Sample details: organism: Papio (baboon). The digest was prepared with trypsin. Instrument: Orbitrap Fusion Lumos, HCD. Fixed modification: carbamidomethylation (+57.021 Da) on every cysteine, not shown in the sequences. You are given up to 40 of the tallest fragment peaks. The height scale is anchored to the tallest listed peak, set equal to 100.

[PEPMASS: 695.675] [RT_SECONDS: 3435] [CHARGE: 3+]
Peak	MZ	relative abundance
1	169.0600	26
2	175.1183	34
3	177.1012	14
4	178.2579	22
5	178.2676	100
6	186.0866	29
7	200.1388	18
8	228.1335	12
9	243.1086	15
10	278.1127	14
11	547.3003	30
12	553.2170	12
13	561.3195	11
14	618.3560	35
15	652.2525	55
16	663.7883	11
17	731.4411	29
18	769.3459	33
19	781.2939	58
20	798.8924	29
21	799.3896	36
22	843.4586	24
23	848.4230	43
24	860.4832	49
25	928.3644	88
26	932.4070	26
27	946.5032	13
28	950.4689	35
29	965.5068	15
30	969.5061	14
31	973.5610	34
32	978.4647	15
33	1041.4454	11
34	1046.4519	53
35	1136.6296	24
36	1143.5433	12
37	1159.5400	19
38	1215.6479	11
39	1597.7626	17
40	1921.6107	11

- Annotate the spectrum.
  y1: 175.1183
y5: 618.3560
y6: 731.4411
y7: 860.4832
y8: 973.5610
y9: 1136.6296
y13²⁺: 798.8924
y14²⁺: 848.4230
y16²⁺: 950.4689
b2: 186.0866
b3: 243.1086
y3-NH3²⁺: 200.1388
y7-NH3: 843.4586
b2-NH3: 169.0600
y13²⁺ isotope: 799.3896

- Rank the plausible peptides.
  GQGFVSEDEYLEISDIKR
Estimated confidence: 0.99
Other possibilities: none found

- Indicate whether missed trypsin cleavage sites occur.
  The enzyme failed to cut after K17, giving a count of 1.

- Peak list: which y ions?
  y1, y5, y6, y7, y8, y9, y13, y14 and y16.